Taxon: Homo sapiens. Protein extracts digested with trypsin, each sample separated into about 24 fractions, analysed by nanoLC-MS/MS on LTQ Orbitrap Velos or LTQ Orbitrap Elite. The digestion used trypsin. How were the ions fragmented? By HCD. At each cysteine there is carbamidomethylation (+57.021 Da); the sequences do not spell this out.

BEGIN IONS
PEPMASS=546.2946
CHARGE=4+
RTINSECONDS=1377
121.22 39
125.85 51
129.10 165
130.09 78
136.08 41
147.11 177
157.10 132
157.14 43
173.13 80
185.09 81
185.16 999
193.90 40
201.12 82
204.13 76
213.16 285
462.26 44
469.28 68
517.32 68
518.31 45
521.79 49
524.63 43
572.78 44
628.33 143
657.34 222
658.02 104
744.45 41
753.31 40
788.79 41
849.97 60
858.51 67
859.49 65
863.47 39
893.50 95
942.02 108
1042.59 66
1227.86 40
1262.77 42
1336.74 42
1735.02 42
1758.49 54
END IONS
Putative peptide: VISPSEDRKQPSNNLDRVK (0.60)
Neutral mass: 2181.149 Da
Peak identities: 129.10 is y1-H2O; 130.09 is y1-NH3; 147.11 is y1; 157.10 is internal SP-CO; 173.13 is internal IS-CO; 185.09 is internal SP; 185.16 is a2; 201.12 is internal IS; 213.16 is b2; 521.79 is y9++; 628.33 is y16+++; 657.34 is y17+++